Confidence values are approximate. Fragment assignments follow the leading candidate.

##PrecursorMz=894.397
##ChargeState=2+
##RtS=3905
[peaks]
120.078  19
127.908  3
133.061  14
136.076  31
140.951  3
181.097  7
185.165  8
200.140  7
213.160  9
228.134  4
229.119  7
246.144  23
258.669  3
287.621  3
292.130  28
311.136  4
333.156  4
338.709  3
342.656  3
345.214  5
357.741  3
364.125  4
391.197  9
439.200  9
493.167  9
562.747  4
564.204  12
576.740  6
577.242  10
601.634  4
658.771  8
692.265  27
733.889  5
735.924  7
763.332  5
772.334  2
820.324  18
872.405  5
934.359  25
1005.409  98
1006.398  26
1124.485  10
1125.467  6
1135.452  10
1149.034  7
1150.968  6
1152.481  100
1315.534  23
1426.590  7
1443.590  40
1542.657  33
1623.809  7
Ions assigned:
133.061 y1 +N
246.144 y2 +L
345.214 y3 +V
364.125 b3 +(pyro)-QHD
493.167 b4 +E
564.204 b5 +A
692.265 b6 +Q
820.324 b7 +Q
934.359 b8 +N
1005.409 b9 +A
1152.481 b10 +F
576.740 b10^2
1315.534 b11 +Y
1443.590 b12 +Q
1542.657 b13 +V
228.134 y2-H2O
229.119 y2-NH3
1135.452 b10-NH3
185.165 int(VL-CO)
213.160 int(VL)
292.130 int(YQ)
333.156 int(NAF)
391.197 int(YQV)
439.200 int(FYQ)
120.078 imm(F)
136.076 imm(Y)
Peptide call: (pyro)-QHDEAQQNAFYQVLN (secure)
Elemental formula: C78H110N22O27
Theoretical neutral mass: 1786.7911 Da
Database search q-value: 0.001
Organism: Staphylococcus aureus
Order not shown by the fragments: Q1-D3

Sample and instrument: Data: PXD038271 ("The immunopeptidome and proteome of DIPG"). The sample was sourced from Homo sapiens. Sample conditions: strain: SU-DIPG35; material: cultured cells; health: diffuse intrinsic pontine glioma; medium: tumor stem medium; extract: HLA-A2 peptide pull-down (BB7.2); method: Q Exactive Plus, nanoLC-MS/MS DDA. No protease was used to prepare these peptides.